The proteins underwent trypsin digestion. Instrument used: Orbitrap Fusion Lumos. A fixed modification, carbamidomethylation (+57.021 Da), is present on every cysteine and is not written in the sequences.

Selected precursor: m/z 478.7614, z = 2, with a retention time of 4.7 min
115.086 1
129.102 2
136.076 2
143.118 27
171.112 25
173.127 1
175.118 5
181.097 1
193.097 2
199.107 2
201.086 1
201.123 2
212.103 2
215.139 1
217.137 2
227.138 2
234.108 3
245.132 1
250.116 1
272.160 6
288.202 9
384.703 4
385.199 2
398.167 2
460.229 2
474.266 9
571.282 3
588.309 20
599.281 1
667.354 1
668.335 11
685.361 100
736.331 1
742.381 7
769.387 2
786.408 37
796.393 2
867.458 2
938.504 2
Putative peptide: AVTPNGEIR
Estimated probability: 99%
PTMs: none | Chemical formula: C40H69N13O14 | Calculated monoisotopic mass: 955.5087 Da | Mass error: -0.5 ppm | Bonds covered: 6 of 8 | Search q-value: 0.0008 | Observed mass: 955.508 Da | Order not shown by the fragments: A1-V2, G6-E7
Fragment annotation: 175.118 [y1] | 288.202 [y2] | 474.266 [y4] | 588.309 [y5] | 685.361 [y6] | 786.408 [y7] | 171.112 [b2] | 272.160 [b3] | 571.282 [y5-NH3] | 667.354 [y6-H2O] | 668.335 [y6-NH3] | 769.387 [y7-NH3] | 384.703 [y7-H2O++] | 385.199 [y7-NH3++] | 867.458 [y8-H2O] | 143.118 [a2] | 173.127 [int VT-CO] | 181.097 [int TP-H2O] | 199.107 [int TP] | 201.123 [int VT] | 212.103 [int PN] | 398.167 [int PNGE]